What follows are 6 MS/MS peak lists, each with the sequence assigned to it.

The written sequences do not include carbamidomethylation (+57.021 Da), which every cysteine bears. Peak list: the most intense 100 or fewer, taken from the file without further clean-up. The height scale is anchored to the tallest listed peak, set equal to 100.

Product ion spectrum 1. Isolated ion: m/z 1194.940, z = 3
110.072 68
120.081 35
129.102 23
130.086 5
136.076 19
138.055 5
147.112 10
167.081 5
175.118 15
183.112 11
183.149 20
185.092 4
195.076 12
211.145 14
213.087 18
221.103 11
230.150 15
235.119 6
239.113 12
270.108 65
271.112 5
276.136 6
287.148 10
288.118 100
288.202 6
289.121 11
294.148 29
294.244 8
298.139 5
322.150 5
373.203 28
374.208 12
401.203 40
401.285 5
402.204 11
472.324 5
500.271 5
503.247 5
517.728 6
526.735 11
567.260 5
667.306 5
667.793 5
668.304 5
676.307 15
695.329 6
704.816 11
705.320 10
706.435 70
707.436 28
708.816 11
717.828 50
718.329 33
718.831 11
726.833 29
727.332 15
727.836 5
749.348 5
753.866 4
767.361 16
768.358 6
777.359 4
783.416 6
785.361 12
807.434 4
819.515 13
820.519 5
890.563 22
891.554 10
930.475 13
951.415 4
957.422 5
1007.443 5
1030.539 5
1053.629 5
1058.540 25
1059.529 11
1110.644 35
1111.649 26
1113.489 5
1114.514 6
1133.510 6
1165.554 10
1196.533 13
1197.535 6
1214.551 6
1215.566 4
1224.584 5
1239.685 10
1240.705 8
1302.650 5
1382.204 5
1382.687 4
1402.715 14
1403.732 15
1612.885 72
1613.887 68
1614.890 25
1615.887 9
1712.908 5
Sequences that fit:
- ASGRTTGIVM(+15.99)DSGDGVTHIVPIYEGYALPHAILR, strong, 90%
Mods: oxidation on M10
Formula: C158H252N44O49S
Residues whose order the peaks leave open: A1-S2, G3-V20, P21-Y23, P29-H30
Peak assignments:
immonium H 110.072
immonium Y 136.076
y1 175.118
y2 288.202
internal PIY 374.208
y3 401.285
y4 472.324
internal PIYE 503.247
y6 706.435
y6 iso1 707.436
y7 819.515
y7 iso1 820.519
y8 890.563
y9 1053.629
y10 1110.644
y10 iso1 1111.649
y11 1239.685
b27 2+ 1382.687
y14 1612.885
y14 iso1 1613.887
y14 iso2 1614.890
y14 iso3 1615.887
y32 2+ 1712.908

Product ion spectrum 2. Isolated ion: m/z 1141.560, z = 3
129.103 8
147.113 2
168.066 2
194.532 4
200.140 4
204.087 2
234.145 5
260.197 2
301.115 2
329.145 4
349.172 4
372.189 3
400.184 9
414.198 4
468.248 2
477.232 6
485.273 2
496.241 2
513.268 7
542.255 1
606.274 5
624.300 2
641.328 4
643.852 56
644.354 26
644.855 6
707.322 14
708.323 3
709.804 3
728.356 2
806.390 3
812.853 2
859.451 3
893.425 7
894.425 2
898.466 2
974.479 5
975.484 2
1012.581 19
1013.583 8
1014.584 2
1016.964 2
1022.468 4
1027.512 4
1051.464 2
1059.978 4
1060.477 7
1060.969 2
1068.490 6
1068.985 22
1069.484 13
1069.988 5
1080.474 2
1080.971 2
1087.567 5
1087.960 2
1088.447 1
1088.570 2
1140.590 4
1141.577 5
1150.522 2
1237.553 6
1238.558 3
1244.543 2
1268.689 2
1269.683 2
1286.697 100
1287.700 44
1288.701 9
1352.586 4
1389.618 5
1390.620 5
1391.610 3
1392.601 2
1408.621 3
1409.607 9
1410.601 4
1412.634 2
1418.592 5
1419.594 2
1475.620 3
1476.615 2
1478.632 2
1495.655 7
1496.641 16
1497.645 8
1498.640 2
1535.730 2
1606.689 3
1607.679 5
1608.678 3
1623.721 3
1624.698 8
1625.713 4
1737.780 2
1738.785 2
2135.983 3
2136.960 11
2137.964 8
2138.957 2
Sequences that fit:
- YPREAKVQWKVDNALQSGN(+0.98)SQESVTEQDSK, strong, 95%
Mods: deamidation on N19
Formula: C145H228N42O54
Residues whose order the peaks leave open: Y1-K10, V11-A14
Peak assignments:
y1-H2O 129.103
y1 147.113
internal AK 200.140
y2 234.145
internal DNA 301.115
internal VDN 329.145
y3 349.172
internal VDNA 400.184
internal DNAL 414.198
y4 477.232
y5 606.274
b10 2+ 643.852
b10 2+ iso1 644.354
b10 2+ iso2 644.855
y6 707.322
y6 iso1 708.323
y7 806.390
y15 2+ 812.853
y8 893.425
y8 iso1 894.425
y9 1022.468
y20-H2O 2+ 1059.978
y20-NH3 2+ 1060.477
y20-NH3 2+ iso1 1060.969
y20 2+ 1068.985
y20 2+ iso1 1069.484
y20 2+ iso2 1069.988
y10 1150.522
y11 1237.553
y11 iso1 1238.558
b10-H2O 1268.689
b10-H2O iso1 1269.683
b10 1286.697
b10 iso1 1287.700
b10 iso2 1288.701
y12 1352.586
y13 1409.607
y13 iso1 1410.601
y14-H2O 1478.632
y14 1496.641
y14 iso1 1497.645
y14 iso2 1498.640
y15-H2O 1606.689
y15-NH3 1607.679
y15-NH3 iso1 1608.678
y15 1624.698
y15 iso1 1625.713
y16 1737.780
y16 iso1 1738.785
y20 2136.960
y20 iso1 2137.964
y20 iso2 2138.957

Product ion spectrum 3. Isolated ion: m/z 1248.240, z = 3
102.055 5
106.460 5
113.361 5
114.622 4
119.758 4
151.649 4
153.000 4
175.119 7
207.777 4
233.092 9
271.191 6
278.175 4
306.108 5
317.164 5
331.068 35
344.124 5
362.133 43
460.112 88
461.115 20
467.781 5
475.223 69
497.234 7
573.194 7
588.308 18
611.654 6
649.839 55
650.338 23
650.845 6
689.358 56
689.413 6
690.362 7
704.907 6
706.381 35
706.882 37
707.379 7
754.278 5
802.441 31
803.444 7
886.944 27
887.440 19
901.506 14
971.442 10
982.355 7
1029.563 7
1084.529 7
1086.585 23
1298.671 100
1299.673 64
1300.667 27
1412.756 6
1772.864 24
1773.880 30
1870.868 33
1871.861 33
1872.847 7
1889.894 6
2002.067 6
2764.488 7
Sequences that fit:
- ALDSEQEMAMAASSSSVEKSYELPDGQVITIGNER, strong, 90%
Mods: none
Formula: C155H252N42O61S2
Residues whose order the peaks leave open: A1-E22, P24-D25, G32-E34
Peak assignments:
immonium E 102.055
y1 175.119
y4 475.223
internal PDGQV 497.234
y5 588.308
y12 2+ 649.839
y12 2+ iso1 650.338
y12 2+ iso2 650.845
y6 689.358
y6 iso1 690.362
y13 2+ 706.381
y13 2+ iso1 706.882
y13 2+ iso2 707.379
y7 802.441
y7 iso1 803.444
y16-H2O 2+ 886.944
y16-H2O 2+ iso1 887.440
y8 901.506
y9 1029.563
y10 1086.585
y12 1298.671
y12 iso1 1299.673
y12 iso2 1300.667
y16-H2O 1772.864
y16-NH3 1773.880
parent 2+ 1871.861

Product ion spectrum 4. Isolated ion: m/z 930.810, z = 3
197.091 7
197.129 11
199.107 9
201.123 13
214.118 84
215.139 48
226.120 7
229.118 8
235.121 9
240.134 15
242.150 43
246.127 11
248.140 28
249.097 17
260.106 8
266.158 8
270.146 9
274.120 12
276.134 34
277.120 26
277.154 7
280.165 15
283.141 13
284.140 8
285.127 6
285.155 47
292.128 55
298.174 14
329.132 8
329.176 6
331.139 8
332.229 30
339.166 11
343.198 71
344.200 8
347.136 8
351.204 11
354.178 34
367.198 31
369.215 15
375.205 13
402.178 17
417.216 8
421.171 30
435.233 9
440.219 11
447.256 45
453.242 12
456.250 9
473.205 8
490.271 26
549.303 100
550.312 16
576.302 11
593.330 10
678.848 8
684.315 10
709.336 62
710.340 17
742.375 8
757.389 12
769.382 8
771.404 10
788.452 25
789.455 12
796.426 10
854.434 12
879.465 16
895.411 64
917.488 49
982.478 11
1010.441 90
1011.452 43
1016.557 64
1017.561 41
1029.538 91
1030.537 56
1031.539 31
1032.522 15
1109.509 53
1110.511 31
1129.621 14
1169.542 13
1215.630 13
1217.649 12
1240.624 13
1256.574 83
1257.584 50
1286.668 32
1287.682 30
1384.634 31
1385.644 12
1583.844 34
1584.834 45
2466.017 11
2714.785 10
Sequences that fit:
- VNAAIAATKSRHSVQFVDWCPTGFK, strong, 90%
Mods: only the fixed ones
Formula: C125H192N36O35S
Residues whose order the peaks leave open: V1-N2, A4-V14, P21-T22, G23-K25
Peak assignments:
b2-NH3 197.091
b2 214.118
y2-NH3 277.154
b3 285.155
b4-NH3 339.166
y3 351.204
internal VQF 375.205
y5 549.303
y6 709.336
y6 iso1 710.340
y7 895.411
y8 1010.441
y8 iso1 1011.452
y9 1109.509
y9 iso1 1110.511
y10 1256.574
y10 iso1 1257.584
y11 1384.634
y11 iso1 1385.644

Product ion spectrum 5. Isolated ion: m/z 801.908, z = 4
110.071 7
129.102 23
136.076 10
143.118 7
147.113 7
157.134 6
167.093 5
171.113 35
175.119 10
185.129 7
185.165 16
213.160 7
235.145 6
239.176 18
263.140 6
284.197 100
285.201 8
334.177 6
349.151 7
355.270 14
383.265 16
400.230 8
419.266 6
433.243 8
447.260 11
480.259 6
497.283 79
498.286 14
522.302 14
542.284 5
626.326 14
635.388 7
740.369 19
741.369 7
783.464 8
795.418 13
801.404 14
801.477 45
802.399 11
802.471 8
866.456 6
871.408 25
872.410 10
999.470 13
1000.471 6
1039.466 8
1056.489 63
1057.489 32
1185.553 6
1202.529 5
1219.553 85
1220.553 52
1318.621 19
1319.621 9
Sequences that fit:
- M(+15.99)IESGVINLKDATSKVALVYGQMNEPPGAR, strong, 90%
Mods: oxidation on M1
Formula: C138H230N38O45S2
Residues whose order the peaks leave open: M1-L18, P27-A29
Peak assignments:
immonium Y 136.076
internal VA-CO 143.118
internal AL-CO 157.134
internal VA 171.113
y1 175.119
internal AL 185.129
internal VI-CO 185.165
internal VI 213.160
internal VY-CO 235.145
internal VY 263.140
internal VAL 284.197
internal VAL iso1 285.201
internal YGQ 349.151
internal VALV 383.265
y4 400.230
internal LVYG 433.243
internal ALVY 447.260
y5-NH3 480.259
y5 497.283
y5 iso1 498.286
y6 626.326
y7 740.369
y7 iso1 741.369
y8 871.408
y8 iso1 872.410
y9 999.470
y9 iso1 1000.471
y10-NH3 1039.466
y10 1056.489
y10 iso1 1057.489
y11-NH3 1202.529
y11 1219.553
y11 iso1 1220.553
y12 1318.621
y12 iso1 1319.621

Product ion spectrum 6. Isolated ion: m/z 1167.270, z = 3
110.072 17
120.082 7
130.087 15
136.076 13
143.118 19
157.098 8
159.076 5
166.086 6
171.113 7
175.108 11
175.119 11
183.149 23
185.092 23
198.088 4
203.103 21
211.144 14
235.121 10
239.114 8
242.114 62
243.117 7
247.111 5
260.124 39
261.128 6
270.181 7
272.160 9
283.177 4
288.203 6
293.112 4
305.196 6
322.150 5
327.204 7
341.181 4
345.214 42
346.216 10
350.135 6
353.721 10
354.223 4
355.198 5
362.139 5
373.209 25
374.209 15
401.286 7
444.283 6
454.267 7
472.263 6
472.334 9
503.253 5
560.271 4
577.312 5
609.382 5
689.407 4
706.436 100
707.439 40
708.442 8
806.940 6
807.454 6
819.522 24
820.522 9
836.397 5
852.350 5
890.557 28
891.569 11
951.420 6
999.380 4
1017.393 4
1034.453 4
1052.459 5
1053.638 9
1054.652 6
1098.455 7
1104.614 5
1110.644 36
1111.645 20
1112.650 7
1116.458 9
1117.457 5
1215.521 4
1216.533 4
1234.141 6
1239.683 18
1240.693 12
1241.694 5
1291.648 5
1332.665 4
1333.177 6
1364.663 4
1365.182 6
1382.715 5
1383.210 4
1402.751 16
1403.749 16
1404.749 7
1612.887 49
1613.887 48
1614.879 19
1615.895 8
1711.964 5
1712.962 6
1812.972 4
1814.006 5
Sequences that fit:
- SGRTTGIVM(+15.99)DSGDGVTHTVPIYEGYALPHAILR, strong, 90%
Mods: oxidation on M9
Formula: C153H243N43O49S
Residues whose order the peaks leave open: S1-T5, I7-V8, M9-H17, P20-I21, H29-A30
Peak assignments:
immonium H 110.072
immonium Y 136.076
internal GI-CO 143.118
internal GV 157.098
internal TG 159.076
internal GI 171.113
internal TT-CO 175.108
y1 175.119
internal PI-CO 183.149
internal TT-H2O 185.092
internal TT 203.103
internal PI 211.144
internal PH 235.121
internal TH 239.114
internal TTG-H2O 242.114
internal TTG-H2O iso1 243.117
internal VM(+15.99) 247.111
internal TTG 260.124
internal TTG iso1 261.128
internal GIV 270.181
internal TGI 272.160
y2 288.203
internal YE 293.112
y5 2+ 305.196
y6-NH3 2+ 345.214
internal YEG 350.135
y6 2+ 353.721
y6 2+ iso1 354.223
internal VM(+15.99)D 362.139
internal TTGI 373.209
internal PIY 374.209
y3 401.286
b5 503.253
b6 560.271
y5 609.382
y6-NH3 689.407
y6 706.436
y6 iso1 707.439
y6 iso2 708.442
y14 2+ 806.940
y7 819.522
y7 iso1 820.522
y8 890.557
y9 1053.638
y10 1110.644
y10 iso1 1111.645
y10 iso2 1112.650
y11 1239.683
y11 iso1 1240.693
y11 iso2 1241.694
y25-CH4SO 2+ 1332.665
y25-CH4SO 2+ iso1 1333.177
y25 2+ 1364.663
y12 1402.751
y12 iso1 1403.749
y12 iso2 1404.749
y14 1612.887
y14 iso1 1613.887
y14 iso2 1614.879
y14 iso3 1615.895
y15 1711.964
y15 iso1 1712.962
y16 1812.972

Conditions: This one is from Homo sapiens. Fragmented using HCD.